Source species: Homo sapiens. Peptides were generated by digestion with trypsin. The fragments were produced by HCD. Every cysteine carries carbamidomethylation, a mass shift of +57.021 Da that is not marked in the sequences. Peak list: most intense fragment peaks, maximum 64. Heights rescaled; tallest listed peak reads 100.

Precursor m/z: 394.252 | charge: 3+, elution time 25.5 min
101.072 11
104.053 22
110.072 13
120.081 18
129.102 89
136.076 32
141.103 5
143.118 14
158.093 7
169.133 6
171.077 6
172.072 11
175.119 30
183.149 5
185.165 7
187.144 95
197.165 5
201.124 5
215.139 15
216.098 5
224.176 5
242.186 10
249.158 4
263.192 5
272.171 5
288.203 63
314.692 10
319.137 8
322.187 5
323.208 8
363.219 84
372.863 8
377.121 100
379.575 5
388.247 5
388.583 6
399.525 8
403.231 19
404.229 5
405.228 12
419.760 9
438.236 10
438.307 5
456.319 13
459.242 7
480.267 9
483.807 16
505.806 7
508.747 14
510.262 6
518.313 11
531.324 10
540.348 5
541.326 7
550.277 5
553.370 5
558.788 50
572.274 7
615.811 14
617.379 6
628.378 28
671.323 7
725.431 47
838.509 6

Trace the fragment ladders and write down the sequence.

Precursor m/z 394.252, charge 3+, neutral mass 1179.734 Da.

y fragments, read from the C-terminus, starting with one water and one proton (19.018):
y1 175.119: +156.101 = R
y2 288.203: +113.084 = L/I
y3 403.231: +115.028 = D
y4 531.324: +128.093 = K
y5 628.378: +97.054 = P
y6 725.431: +97.053 = P
y7 838.509: +113.078 = L/I
Taking the last y ion from MH+ leaves 342.23 = a gap (residues unknown)

b series | from N-terminus | start H+ (1.007):
b2 215.139: +214.132 = a gap (could be L/I + T, in either order)
b4 456.319: +241.180 = a gap (could be K + L/I, in either order)
b5 553.370: +97.051 = P

Across the two ladders, b 215.139 to the complement of y 838.509: 128.10 = K

From these steps alone: <214.132>KLPPKDLR. Leu and Ile weigh the same, so both are written L.

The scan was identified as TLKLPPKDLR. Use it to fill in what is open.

Gap 214.132 -> TL (214.132)
The peptide's calculated mass is 1179.734 Da.

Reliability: very high, 99%
Peak annotations:
- 187.144: a2
- 363.219: y6²⁺
- 288.203: y2
- 725.431: y6
- 175.119: y1
- 628.378: y5
- 403.231: y3
- 483.807: y8²⁺
- 215.139: b2
- 456.319: b4
- 314.692: y5²⁺
- 242.186: internal LK
- 438.236: internal PPKD
- 531.324: y4
- 419.760: y7²⁺
- 323.208: internal PPK
- 158.093: y1-NH3
- 388.583: precursor-H2O³⁺ 13C
- 838.509: y7
- 438.307: b4-H2O
- 388.247: precursor-H2O³⁺
- 553.370: b5
- 540.348: y9²⁺